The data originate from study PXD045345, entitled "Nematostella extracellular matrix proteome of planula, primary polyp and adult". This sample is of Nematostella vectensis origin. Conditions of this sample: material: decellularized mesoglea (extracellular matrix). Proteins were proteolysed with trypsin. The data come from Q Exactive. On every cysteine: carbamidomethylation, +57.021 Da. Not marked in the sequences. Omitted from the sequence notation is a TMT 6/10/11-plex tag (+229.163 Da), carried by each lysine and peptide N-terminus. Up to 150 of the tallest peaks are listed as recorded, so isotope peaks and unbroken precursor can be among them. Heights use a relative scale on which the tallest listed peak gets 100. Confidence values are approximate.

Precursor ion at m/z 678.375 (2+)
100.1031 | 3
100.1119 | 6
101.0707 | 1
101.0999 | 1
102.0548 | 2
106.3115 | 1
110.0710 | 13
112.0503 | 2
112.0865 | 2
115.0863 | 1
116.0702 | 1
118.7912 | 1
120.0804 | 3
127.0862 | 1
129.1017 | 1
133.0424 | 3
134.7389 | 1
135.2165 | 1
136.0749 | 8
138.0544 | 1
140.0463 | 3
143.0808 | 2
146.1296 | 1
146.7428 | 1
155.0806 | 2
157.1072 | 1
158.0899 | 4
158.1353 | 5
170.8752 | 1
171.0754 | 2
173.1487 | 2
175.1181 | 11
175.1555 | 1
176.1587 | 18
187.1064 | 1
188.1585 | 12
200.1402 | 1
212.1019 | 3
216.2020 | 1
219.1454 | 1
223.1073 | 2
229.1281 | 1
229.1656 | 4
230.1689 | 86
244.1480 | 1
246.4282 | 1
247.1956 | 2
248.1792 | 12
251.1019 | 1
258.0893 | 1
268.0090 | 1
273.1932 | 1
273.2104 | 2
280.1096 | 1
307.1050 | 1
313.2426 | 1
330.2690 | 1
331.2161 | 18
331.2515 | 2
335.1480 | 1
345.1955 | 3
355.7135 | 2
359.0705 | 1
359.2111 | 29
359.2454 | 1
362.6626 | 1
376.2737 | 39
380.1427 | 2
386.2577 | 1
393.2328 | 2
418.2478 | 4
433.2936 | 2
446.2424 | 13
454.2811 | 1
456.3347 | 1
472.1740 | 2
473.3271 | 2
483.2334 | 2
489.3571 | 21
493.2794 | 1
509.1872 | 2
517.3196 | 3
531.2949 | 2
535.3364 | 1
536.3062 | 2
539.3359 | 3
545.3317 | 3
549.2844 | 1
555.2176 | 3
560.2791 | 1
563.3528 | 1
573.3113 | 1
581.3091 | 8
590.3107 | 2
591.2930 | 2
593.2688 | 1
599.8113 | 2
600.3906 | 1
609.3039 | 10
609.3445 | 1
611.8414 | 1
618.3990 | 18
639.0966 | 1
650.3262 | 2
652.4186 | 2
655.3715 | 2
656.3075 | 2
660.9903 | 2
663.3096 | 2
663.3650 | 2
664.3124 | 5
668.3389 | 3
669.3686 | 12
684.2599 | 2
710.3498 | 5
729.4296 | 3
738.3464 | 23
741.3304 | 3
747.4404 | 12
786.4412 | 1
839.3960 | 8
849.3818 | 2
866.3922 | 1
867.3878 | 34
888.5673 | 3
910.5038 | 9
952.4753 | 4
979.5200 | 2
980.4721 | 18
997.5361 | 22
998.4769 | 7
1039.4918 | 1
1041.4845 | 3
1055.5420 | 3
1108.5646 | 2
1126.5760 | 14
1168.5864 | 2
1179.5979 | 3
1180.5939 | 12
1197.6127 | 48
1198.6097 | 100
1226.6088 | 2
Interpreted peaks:
| m/z | ion |
|---|---|
| 376.27 | y1 +K |
| 489.36 | y2 +L |
| 618.40 | y3 +E |
| 747.44 | y4 +E |
| 910.50 | y5 +Y |
| 997.54 | y6 +S |
| 359.21 | b1 +E |
| 446.24 | b2 +S |
| 609.30 | b3 +Y |
| 738.35 | b4 +E |
| 867.39 | b5 +E |
| 980.47 | b6 +L |
| 359.25 | y1-17 |
| 600.39 | y3-18 |
| 729.43 | y4-18 |
| 979.52 | y6-18 |
| 591.29 | b3-18 |
| 849.38 | b5-18 |
| 331.22 | a1 |
| 418.25 | a2 |
| 581.31 | a3 |
| 710.35 | a4 |
| 839.40 | a5 |
| 952.48 | a6 |
| 669.37 | parent-18(2+) |
| 380.14 | int(SYE) |
| 509.19 | int(SYEE) |
| 102.05 | imm(E) |
| 136.07 | imm(Y) |
| 230.17 | intact tag |
Candidate peptides:
1. ESYEELK - almost certain, 99%
Formula: C55[13C]8H100N10[15N]2O20 | Monoisotopic mass: 1354.7386 Da | Share of listed intensity explained: 49% | Cleavages seen: 6 of 6 | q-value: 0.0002 | Source protein: Kinesin-like protein (NEMVEDRAFT_v1g234547, A7RVQ1) | Location: 644-650 | Organism: Nematostella vectensis | Neutral mass: 1354.735 Da